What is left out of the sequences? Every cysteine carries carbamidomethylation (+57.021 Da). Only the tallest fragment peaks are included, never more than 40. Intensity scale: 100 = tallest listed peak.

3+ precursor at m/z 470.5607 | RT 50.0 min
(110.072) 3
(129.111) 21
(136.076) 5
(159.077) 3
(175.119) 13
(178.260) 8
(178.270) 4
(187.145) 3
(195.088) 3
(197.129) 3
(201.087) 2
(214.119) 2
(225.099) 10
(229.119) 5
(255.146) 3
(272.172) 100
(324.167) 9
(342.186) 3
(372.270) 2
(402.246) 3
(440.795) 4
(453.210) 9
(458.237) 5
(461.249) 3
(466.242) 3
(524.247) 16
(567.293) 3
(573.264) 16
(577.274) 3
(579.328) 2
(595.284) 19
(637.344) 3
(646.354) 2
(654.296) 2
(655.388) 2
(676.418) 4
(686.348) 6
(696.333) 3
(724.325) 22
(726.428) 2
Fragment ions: y1 +R (175.119), y2 +P (272.172), y4 +AD (458.237), y5 +D (573.264), y6 +L (686.348), b2 +SH (225.099), b3 +V (324.167), b4 +E (453.210), b5 +A (524.247), b6 +A (595.284), b7 +E (724.325), y2-NH3 (255.146), b6-H2O (577.274), a6 (567.293), a7 (696.333), int(EA) (201.087), int(VE) (229.119), imm(H) (110.072)
Candidates, best first:
1. SHVEAAELDADPR, probability 0.99
Mods: none | Elemental formula: C58H92N18O23 | Calculated mass: 1408.6583 Da | Precursor mass error: +1.4 ppm | Bonds covered: 10 of 12 | Source protein: Xylulose kinase (xylBch, Q2K432) | Position in protein: 103-115 | Measured neutral mass: 1408.660 Da | Order taken from the database: S1-H2, A10-D11

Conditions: The sample is from Rhizobium etli CFN 42. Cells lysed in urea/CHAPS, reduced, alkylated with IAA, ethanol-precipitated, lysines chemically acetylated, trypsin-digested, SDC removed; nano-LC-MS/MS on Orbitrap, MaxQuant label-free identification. Sample details: strain: CFN42; material: free-living cells; setting: free-living culture; time: 6 h growth; medium: minimal medium with ammonium chloride and succinate. Digestion protease: trypsin. Peptides were fragmented with HCD and the spectra were recorded on LTQ.